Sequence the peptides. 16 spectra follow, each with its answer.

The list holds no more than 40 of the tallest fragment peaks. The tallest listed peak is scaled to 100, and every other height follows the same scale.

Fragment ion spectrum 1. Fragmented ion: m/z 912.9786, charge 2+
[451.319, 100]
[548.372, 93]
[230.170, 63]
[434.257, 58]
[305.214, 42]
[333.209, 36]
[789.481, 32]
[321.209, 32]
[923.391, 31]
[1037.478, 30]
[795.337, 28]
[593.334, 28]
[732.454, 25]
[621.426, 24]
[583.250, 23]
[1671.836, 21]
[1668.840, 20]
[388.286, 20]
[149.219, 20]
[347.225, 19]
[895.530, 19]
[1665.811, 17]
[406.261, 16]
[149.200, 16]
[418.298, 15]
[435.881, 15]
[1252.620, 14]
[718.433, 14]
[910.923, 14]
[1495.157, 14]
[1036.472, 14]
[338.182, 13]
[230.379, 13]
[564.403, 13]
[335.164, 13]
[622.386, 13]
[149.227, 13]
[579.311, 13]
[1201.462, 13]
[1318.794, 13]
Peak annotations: 451.319: y1, 548.372: y2, 732.454: y4, 789.481: y5, 434.257: b1, 583.250: b2, 795.337: b4, 923.391: b5, 1036.472: b6, 406.261: a1, 305.214: intact tag
Candidate sequences:
- [+304.2071]-EC[+45.9877]PDQLGPSPK[+304.2071] (prob. 90%)
Neutral mass: 1823.943 Da

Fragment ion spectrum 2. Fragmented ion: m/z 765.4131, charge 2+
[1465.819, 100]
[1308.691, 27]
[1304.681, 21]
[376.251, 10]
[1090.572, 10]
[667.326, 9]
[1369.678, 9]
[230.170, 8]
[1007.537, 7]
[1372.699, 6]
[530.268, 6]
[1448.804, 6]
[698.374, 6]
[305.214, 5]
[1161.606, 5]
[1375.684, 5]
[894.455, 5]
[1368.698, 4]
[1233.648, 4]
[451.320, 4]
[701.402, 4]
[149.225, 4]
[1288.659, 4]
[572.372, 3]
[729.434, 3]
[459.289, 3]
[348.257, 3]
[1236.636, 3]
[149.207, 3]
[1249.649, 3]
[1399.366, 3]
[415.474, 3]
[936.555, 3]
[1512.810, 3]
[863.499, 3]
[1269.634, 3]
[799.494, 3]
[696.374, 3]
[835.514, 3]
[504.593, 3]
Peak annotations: 530.268: y6, 667.326: y7, 894.455: y9, 1007.537: y10, 376.251: b1, 863.499: b5, 1090.572: y11-CH4SO, 459.289: b2-CH4SO, 572.372: b3-CH4SO, 799.494: b5-CH4SO, 936.555: b6-CH4SO, 348.257: a1, 305.214: intact tag
Candidate sequences:
- [TMTpro]-AM[Oxidation]LQVHGGSGPR (prob. 90%)
Neutral mass: 1528.812 Da

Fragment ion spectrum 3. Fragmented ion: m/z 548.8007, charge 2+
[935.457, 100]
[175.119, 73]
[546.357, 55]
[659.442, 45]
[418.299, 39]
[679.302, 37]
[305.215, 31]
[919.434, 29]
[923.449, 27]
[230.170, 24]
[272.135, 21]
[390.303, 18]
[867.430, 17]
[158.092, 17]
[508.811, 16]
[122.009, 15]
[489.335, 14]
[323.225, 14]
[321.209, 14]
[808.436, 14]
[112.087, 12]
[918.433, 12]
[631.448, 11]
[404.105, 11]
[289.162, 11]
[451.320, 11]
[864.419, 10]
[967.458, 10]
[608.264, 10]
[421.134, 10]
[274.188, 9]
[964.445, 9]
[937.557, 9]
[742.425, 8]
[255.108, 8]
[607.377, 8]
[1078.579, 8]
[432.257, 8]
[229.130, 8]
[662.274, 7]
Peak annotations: 175.119: y1, 289.162: y2, 608.264: y5, 679.302: y6, 418.299: b1, 489.335: b2, 546.357: b3, 659.442: b4, 808.436: b5, 158.092: y1-NH3, 272.135: y2-NH3, 421.134: y3-NH3, 662.274: y6-NH3, 390.303: a1, 631.448: a4, 112.087: Imm-R-NH3, 305.215: intact tag
Candidate sequences:
- [+304.2071]-IAGLC[+45.9877]NR (prob. 90%)
Neutral mass: 1095.587 Da

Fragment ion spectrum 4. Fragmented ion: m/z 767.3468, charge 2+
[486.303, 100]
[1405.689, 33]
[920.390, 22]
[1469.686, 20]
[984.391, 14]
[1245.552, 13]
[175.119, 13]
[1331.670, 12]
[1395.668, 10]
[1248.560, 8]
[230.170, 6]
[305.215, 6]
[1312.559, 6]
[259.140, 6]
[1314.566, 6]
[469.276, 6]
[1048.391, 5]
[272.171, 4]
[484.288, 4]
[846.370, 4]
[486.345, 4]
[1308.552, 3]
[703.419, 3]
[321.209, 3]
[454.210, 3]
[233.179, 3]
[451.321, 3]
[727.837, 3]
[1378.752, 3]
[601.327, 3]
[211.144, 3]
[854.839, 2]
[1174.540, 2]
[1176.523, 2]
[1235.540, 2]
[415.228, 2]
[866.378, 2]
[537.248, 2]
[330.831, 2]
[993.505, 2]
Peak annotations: 175.119: y1, 486.303: y4, 601.327: y5, 454.210: b1, 1048.391: b6, 259.140: y2-NH3, 469.276: y4-NH3, 537.248: b2-CH4SO, 984.391: b6-CH4SO, 305.215: intact tag
Candidate sequences:
- [+304.2071]-C[+45.9877]M[+15.9949]QGM[+15.9949]DPITR (prob. 90%)
Neutral mass: 1532.679 Da

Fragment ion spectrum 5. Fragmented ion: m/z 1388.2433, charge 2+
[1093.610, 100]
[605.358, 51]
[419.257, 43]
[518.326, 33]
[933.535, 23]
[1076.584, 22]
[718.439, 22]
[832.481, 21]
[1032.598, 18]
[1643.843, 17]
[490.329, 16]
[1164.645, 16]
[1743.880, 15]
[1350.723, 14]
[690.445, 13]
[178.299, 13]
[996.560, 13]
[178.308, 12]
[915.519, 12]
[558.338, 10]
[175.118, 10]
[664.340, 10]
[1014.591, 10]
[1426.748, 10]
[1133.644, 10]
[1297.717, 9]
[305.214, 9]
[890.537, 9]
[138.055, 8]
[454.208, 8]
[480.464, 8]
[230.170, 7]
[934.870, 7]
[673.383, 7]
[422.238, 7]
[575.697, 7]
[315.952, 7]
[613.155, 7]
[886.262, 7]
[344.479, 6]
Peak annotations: 175.118: y1, 558.338: y5, 996.560: y9, 1093.610: y10, 1164.645: y11, 1350.723: y12, 1743.880: y15, 419.257: b1, 518.326: b2, 605.358: b3, 718.439: b4, 832.481: b5, 933.535: b6, 1032.598: b7, 1133.644: b8, 1076.584: y10-NH3, 915.519: b6-H2O, 1014.591: b7-H2O, 490.329: a2, 690.445: a4, 422.238: PPVQ internal, 664.340: PPVQNQ internal, 305.214: intact tag
Candidate sequences:
- [TMTpro]-NVSINTVTYEWAPPVQNQALAR (prob. 99%)
Neutral mass: 2774.472 Da

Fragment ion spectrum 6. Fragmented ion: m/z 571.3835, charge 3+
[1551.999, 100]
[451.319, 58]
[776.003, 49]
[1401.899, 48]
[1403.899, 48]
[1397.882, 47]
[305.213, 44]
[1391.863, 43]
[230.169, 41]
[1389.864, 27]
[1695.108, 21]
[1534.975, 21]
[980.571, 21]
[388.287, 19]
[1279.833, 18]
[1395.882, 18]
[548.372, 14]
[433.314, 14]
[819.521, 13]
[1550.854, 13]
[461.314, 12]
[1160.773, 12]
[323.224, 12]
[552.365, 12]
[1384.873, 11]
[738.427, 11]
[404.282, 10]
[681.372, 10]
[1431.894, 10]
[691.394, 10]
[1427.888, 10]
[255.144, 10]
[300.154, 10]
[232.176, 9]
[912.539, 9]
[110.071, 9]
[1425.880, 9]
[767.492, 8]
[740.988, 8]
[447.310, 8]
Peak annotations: 451.319: y1, 552.365: y2, 819.521: y5, 461.314: b1, 447.310: b2 2+, 1160.773: b5, 433.314: a1, 305.213: intact tag
Candidate sequences:
- [TMTpro]-RK[TMTpro]PAVTK[TMTpro] (prob. 90%)
Neutral mass: 1711.129 Da

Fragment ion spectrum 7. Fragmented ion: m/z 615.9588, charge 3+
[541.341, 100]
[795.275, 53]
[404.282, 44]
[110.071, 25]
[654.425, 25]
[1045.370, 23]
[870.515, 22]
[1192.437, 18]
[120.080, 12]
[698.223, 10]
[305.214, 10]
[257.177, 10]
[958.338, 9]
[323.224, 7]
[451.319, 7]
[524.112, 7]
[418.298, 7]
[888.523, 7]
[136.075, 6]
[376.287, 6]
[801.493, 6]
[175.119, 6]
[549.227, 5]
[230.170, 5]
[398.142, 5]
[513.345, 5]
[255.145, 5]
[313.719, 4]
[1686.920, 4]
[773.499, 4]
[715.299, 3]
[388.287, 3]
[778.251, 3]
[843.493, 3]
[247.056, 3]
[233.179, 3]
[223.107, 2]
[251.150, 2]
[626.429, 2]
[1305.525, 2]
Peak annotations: 175.119: y1, 549.227: y4, 698.223: y5, 795.275: y6, 398.142: y6 2+, 958.338: y7, 1045.370: y8, 1192.437: y9, 1305.525: y10, 404.282: b1, 541.341: b2, 654.425: b3, 801.493: b4, 888.523: b5, 255.145: y2-NH3, 778.251: y6-NH3, 870.515: b5-H2O, 376.287: a1, 513.345: a2, 626.429: a3, 773.499: a4, 247.056: PC[+45.9877] internal, 251.150: HL internal, 524.112: PC[+45.9877]C[+45.9877]Q internal, 110.071: Imm-H, 120.080: Imm-F, 136.075: Imm-Y, 305.214: intact tag
Candidate sequences:
- [+304.2071]-VHLFSYPC[+45.9877]C[+45.9877]QPR (prob. 90%)
Neutral mass: 1844.855 Da

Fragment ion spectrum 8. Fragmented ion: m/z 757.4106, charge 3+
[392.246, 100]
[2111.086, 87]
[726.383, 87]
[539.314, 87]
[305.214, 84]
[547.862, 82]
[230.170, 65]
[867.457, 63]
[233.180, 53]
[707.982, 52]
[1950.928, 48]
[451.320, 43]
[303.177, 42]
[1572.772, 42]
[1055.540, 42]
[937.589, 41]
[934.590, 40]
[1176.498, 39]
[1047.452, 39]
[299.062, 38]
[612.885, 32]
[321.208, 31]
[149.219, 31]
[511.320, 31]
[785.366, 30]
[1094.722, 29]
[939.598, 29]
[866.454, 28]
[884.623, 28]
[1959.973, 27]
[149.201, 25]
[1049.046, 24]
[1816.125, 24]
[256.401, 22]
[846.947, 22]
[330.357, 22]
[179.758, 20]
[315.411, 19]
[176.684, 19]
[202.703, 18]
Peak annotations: 451.320: y1, 1094.722: y4, 547.862: y4 2+, 866.454: y9 2+, 392.246: b1, 539.314: b2, 785.366: b4, 1047.452: b6, 1176.498: b7, 511.320: a2, 305.214: intact tag
Candidate sequences:
- [+304.2071]-SFPC[+45.9877]FDEPNK[+304.2071]K[+304.2071] (prob. 90%)
Neutral mass: 2269.210 Da

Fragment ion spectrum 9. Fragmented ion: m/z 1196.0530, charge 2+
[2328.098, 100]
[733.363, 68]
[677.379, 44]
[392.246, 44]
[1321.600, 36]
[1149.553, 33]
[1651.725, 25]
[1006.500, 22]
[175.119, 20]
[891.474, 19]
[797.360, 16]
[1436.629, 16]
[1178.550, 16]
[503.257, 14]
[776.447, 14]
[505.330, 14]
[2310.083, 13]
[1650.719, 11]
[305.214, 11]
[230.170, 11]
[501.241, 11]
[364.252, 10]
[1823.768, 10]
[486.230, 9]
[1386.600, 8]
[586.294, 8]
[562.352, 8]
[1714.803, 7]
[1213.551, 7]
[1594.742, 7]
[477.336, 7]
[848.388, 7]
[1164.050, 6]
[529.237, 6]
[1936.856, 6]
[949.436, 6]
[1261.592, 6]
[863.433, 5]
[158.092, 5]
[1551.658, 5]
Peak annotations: 175.119: y1, 503.257: y4, 797.360: y6, 1213.551: y10, 392.246: b1, 505.330: b2, 562.352: b3, 677.379: b4, 776.447: b5, 891.474: b6, 1006.500: b7, 1178.550: b9, 1594.742: b13, 158.092: y1-NH3, 486.230: y4-NH3, 586.294: y5-CH4SO, 733.363: y6-CH4SO, 848.388: y7-CH4SO, 949.436: y8-CH4SO, 1149.553: y10-CH4SO, 1321.600: y12-CH4SO, 1436.629: y13-CH4SO, 1551.658: y14-CH4SO, 1650.719: y15-CH4SO, 1261.592: b10-H2O, 364.252: a1, 477.336: a2, 1164.050: p-CH4SO 2+, 305.214: intact tag
Candidate sequences:
- [TMTpro]-SLGDVDDGDTVTDFM[Oxidation]AQER (prob. 99%)
Neutral mass: 2390.091 Da

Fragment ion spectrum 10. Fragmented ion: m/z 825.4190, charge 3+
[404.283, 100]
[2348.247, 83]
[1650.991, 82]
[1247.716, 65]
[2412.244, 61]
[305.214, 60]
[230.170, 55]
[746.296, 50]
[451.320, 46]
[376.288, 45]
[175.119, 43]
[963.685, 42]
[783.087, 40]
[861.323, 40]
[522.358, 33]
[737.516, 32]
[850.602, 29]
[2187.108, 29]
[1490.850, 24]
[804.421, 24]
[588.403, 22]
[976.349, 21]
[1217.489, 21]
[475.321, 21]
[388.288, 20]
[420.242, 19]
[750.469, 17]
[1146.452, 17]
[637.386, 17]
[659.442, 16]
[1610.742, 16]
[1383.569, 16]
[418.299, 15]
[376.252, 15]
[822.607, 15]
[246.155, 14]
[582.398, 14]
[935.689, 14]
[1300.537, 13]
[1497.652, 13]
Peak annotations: 175.119: y1, 246.155: y2, 746.296: y6, 861.323: y7, 976.349: y8, 1146.452: y10, 1217.489: y11, 737.516: b1, 850.602: b2, 963.685: b3, 822.607: a2, 935.689: a3, 305.214: intact tag
Candidate sequences:
- [+304.2071]-K[+304.2071]LLM[+15.9949]M[+15.9949]AGIDDC[+45.9877]YTSAR (prob. 90%)
Neutral mass: 2473.235 Da

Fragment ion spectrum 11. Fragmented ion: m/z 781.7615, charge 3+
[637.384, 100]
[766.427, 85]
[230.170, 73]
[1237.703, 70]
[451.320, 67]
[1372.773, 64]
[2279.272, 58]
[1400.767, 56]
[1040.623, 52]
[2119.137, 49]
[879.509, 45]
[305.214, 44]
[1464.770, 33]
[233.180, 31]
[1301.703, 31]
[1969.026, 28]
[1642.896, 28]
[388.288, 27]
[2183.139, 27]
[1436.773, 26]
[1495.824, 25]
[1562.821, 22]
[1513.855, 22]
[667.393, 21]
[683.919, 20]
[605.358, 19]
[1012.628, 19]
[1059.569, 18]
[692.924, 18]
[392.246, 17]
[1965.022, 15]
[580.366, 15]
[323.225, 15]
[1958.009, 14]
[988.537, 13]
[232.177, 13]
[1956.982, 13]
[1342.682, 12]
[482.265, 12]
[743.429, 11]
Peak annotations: 451.320: y1, 580.366: y2, 637.384: y3, 766.427: y4, 879.509: y5, 392.246: b1, 1040.623: b4, 1301.703: b6, 1464.770: b7, 1237.703: b6-CH4SO, 1400.767: b7-CH4SO, 1513.855: b8-CH4SO, 1642.896: b9-CH4SO, 1012.628: a4, 1436.773: a7, 305.214: intact tag
Candidate sequences:
- [TMTpro]-SK[TMTpro]SEM[Oxidation]NYIEGEK[TMTpro] (prob. 99%)
Neutral mass: 2342.263 Da

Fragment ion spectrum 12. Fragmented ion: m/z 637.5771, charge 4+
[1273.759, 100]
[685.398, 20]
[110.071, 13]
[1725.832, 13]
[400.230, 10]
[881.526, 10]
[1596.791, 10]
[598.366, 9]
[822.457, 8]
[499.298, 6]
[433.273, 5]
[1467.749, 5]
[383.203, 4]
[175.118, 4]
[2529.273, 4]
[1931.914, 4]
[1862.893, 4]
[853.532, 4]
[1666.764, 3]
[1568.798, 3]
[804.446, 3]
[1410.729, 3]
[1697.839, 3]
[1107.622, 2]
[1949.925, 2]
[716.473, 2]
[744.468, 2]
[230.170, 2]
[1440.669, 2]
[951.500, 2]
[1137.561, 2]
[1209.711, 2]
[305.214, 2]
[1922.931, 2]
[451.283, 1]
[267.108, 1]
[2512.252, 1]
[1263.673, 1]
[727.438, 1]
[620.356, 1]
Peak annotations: 175.118: y1, 400.230: y3, 499.298: y4, 598.366: y5, 685.398: y6, 822.457: y7, 951.500: y8, 1137.561: y10, 1440.669: y13, 1666.764: y15, 744.468: b4, 881.526: b5, 1107.622: b7, 1410.729: b10, 1467.749: b11, 1596.791: b12, 1725.832: b13, 1862.893: b14, 1949.925: b15, 383.203: y3-NH3, 804.446: y7-H2O, 727.438: b4-NH3, 1263.673: b9-H2O, 1931.914: b15-H2O, 716.473: a4, 853.532: a5, 1568.798: a12, 1697.839: a13, 267.108: EH internal, 110.071: Imm-H, 305.214: intact tag
Candidate sequences:
- [TMTpro]-RSPVHPESSEGEEHSVVPQR (prob. 99%)
Neutral mass: 2546.279 Da

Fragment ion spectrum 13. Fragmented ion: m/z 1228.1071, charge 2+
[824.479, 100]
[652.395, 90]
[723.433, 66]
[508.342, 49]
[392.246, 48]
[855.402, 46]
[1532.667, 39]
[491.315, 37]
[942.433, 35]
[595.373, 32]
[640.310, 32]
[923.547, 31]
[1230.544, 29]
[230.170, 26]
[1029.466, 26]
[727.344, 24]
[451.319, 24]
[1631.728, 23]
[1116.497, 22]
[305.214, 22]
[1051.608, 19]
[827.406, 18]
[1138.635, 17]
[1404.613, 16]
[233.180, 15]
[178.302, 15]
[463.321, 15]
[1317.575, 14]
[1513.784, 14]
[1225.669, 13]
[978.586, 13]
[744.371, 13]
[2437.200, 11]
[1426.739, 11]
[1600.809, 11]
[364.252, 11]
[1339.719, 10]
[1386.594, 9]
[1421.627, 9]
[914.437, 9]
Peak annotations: 451.319: y1, 508.342: y2, 595.373: y3, 652.395: y4, 723.433: y5, 824.479: y6, 923.547: y7, 1051.608: y8, 1138.635: y9, 1225.669: y10, 1339.719: y11, 1426.739: y12, 1513.784: y13, 1600.809: y14, 392.246: b1, 491.315: b2, 640.310: b3, 727.344: b4, 855.402: b5, 942.433: b6, 1029.466: b7, 1116.497: b8, 1230.544: b9, 1317.575: b10, 1404.613: b11, 1532.667: b12, 1631.728: b13, 1386.594: b11-H2O, 364.252: a1, 463.321: a2, 827.406: a5, 914.437: a6, 305.214: intact tag
Candidate sequences:
- [+304.2071]-SVC[+45.9877]SQSSSNSSQVTAGSGK[+304.2071] (prob. 90%)
Neutral mass: 2454.200 Da

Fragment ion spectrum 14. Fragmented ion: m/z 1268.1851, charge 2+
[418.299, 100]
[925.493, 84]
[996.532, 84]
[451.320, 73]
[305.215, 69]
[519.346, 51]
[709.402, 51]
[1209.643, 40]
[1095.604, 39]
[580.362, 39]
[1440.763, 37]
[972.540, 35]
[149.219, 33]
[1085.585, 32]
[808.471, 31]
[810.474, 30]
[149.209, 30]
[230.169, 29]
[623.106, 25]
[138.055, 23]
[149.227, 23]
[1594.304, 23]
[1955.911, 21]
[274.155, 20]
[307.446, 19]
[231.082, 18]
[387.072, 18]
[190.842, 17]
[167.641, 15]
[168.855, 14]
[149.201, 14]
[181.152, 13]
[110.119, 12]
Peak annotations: 451.320: y1, 580.362: y2, 709.402: y3, 808.471: y4, 1085.585: y6, 1440.763: y9, 418.299: b1, 519.346: b2, 810.474: b4, 925.493: b5, 996.532: b6, 1095.604: b7, 1209.643: b8, 305.215: intact tag
Candidate sequences:
- [TMTpro]-LTYQDAVNLQNYVEEK[TMTpro] (prob. 99%)
Neutral mass: 2534.356 Da

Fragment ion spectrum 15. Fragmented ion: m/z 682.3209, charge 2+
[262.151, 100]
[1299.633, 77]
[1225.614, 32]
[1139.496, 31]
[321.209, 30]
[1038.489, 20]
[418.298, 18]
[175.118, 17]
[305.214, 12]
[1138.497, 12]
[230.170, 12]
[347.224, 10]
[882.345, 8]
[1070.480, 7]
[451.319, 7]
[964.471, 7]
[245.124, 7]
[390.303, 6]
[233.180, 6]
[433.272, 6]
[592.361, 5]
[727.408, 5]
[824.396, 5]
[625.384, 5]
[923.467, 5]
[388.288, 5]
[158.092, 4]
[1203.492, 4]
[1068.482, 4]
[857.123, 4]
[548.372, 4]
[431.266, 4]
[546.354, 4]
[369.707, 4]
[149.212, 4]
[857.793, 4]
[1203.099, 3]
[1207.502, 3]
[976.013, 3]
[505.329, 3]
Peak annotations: 175.118: y1, 262.151: y2, 418.298: b1, 505.329: b2, 592.361: b3, 158.092: y1-NH3, 245.124: y2-NH3, 882.345: y8-CH4SO, 824.396: b5-CH4SO, 923.467: b6-CH4SO, 1038.489: b7-CH4SO, 390.303: a1, 305.214: intact tag
Candidate sequences:
- [+304.2071]-ISSM[+15.9949]C[+45.9877]VDSR (prob. 90%)
Neutral mass: 1362.627 Da

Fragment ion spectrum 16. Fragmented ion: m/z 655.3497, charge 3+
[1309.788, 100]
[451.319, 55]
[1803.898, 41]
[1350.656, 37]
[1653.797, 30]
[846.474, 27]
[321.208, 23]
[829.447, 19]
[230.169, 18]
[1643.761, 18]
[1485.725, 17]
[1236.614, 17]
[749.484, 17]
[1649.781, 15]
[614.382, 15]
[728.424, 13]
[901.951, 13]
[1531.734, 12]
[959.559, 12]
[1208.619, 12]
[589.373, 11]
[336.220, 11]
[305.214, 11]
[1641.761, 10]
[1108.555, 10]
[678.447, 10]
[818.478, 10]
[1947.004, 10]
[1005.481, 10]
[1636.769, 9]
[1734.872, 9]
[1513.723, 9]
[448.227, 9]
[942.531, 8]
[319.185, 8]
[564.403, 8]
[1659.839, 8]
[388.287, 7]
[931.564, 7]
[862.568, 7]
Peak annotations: 451.319: y1, 614.382: y2, 728.424: y3, 1005.481: y5, 589.373: b2, 846.474: b4, 959.559: b5, 1108.555: b6, 1236.614: b7, 1350.656: b8, 1513.723: b9, 829.447: b4-NH3, 942.531: b5-NH3, 818.478: a4, 931.564: a5, 1208.619: a7, 1485.725: a9, 305.214: intact tag
Candidate sequences:
- [+304.2071]-QRQEIC[+45.9877]QNYK[+304.2071] (prob. 90%)
Neutral mass: 1963.027 Da

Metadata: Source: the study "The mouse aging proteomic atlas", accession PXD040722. Species sampled: Mus musculus. The digesting enzyme was trypsin. The instrument used was Orbitrap Fusion Lumos.